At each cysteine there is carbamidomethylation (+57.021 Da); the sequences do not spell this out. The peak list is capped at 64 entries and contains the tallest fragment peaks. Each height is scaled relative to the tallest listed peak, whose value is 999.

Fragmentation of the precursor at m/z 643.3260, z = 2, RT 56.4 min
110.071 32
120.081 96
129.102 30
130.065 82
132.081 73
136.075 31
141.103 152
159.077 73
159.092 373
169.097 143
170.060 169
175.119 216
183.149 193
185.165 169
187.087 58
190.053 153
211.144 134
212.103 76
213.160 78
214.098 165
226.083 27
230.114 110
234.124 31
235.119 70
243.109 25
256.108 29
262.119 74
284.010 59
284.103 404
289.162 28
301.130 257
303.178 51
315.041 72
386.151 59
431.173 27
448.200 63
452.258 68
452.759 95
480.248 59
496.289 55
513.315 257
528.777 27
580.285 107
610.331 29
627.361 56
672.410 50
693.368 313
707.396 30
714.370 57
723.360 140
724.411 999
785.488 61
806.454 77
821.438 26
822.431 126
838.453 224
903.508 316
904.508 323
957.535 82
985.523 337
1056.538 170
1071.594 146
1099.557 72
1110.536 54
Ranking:
1. WNFNPNPLQR: 99%
Theoretical neutral mass: 1284.6364 Da | Intensity explained: 49% | Protein match: Sodium-coupled monocarboxylate transporter 1 (SLC5A8, Q8N695) | Protein's organism: Homo sapiens | Neutral mass: 1284.637 Da | Order not fixed by the main ion series: P7-L8
Annotation:
F immonium	120.08
W immonium	159.09
y1	175.12
internal PL-CO	183.15
internal PL	211.14
internal NP	212.10
internal NF-CO	234.12
internal NF	262.12
b2-NH3	284.10
b2	301.13
y2	303.18
b3-NH3	431.17
b3	448.20
y4-NH3	496.29
y4	513.32
y5-NH3	610.33
y5	627.36
y6	724.41
y7	838.45
y8	985.52
y9	1099.56

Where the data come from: The material is from Homo sapiens. Ion dissociation was performed by HCD.